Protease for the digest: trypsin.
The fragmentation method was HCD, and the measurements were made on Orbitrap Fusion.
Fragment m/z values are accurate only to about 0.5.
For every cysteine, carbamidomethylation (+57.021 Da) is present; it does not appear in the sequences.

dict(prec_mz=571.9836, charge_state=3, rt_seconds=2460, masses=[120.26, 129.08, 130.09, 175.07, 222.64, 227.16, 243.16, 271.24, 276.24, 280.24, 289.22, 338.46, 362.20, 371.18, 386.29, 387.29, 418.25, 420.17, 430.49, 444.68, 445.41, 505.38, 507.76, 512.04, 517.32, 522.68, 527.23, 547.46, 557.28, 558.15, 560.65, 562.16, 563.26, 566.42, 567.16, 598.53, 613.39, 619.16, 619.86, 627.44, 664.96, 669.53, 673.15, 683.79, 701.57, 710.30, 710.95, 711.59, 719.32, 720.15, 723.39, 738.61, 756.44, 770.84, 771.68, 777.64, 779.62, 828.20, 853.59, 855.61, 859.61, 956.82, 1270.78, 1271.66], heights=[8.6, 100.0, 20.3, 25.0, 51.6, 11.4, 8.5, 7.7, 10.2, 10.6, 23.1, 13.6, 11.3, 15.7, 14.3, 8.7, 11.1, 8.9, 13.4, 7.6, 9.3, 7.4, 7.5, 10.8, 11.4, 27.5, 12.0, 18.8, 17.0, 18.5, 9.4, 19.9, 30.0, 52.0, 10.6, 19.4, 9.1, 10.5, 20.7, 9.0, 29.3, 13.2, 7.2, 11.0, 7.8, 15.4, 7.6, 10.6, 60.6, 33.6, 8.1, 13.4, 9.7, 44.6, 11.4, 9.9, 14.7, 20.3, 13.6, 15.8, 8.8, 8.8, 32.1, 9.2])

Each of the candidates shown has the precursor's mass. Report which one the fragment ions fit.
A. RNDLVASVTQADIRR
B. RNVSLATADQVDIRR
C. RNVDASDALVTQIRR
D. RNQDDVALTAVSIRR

A (RNDLVASVTQADIRR).

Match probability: 99%
Ion assignments:
| m/z | ion |
|---|---|
| 222.64 | y3^2 +IRR |
| 280.24 | y4^2 +D |
| 859.61 | y7 +TQA |
| 430.49 | y7^2 |
| 664.96 | y12^2 |
| 779.62 | y14^2 +ND |
| 271.24 | b2 +RN |
| 386.29 | b3 +D |
| 598.53 | b5 +LV |
| 669.53 | b6 +A |
| 756.44 | b7 +S |
| 855.61 | b8 +V |
| 1270.78 | b12 |
| 770.84 | b14^2 +IR |
| 129.08 | a1 |
| 566.42 | prec-H2O^3 |
| 1271.66 | b12 isotope |